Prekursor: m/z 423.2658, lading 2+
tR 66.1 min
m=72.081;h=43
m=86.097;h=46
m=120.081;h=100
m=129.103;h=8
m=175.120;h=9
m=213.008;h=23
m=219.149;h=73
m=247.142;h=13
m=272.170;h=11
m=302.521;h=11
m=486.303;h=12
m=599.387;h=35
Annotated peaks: 72.081 immonium V; 86.097 immonium L/I; 120.081 immonium F; 175.120 y1; 219.149 a2; 247.142 b2; 272.170 y2; 486.303 y4; 599.387 y5
Match: FVLTIPR
Confidence: leaning
Other candidates: FVLTLPR (doubtful)
The I/L forms fit the peaks equally well.
Observed mass: 844.517 Da

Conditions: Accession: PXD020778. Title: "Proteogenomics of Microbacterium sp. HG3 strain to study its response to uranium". The sample was prepared from Microbacterium sp. The sample: strain: HG3. The proteins had been digested by trypsin. The peptides were measured on Q Exactive HF.